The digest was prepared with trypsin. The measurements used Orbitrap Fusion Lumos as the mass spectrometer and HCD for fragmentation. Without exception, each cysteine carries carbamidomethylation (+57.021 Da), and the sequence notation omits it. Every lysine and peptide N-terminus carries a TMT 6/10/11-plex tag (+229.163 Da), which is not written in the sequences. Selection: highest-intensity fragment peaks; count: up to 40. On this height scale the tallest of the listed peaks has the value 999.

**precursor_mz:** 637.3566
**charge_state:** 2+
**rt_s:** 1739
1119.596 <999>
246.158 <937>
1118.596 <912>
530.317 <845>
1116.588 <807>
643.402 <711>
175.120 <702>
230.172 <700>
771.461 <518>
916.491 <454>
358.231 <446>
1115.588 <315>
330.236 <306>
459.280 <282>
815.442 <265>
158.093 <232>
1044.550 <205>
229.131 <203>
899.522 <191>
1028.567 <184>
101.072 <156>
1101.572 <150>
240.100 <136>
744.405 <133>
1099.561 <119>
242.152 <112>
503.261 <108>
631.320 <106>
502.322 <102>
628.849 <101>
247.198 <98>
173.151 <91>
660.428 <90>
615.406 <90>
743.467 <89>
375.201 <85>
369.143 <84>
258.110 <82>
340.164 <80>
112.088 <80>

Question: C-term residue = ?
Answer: R, arginine.

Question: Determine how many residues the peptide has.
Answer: 9 amino acid residues.

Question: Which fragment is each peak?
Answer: y1 at 175.12 | y2 at 246.16 | y3 at 375.20 | y4 at 503.26 | y5 at 631.32 | y6 at 744.41 | y7 at 815.44 | y8 at 916.49 | b1 at 358.23 | b2 at 459.28 | b3 at 530.32 | b4 at 643.40 | b5 at 771.46 | b6 at 899.52 | b7 at 1028.57 | y1-NH3 at 158.09 | y2-NH3 at 229.13 | a1 at 330.24 | a3 at 502.32 | a4 at 615.41 | a5 at 743.47 | precursor-NH3++ at 628.85 | int(QE-H2O) at 240.10 | int(LQ) at 242.15 | int(QE) at 258.11 | immonium Q at 101.07 | immonium R-NH3 at 112.09 | intact tag at 230.17

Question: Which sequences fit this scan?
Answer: QTALQQEAR
Confidence in the match: firm
Alternative assignments: none found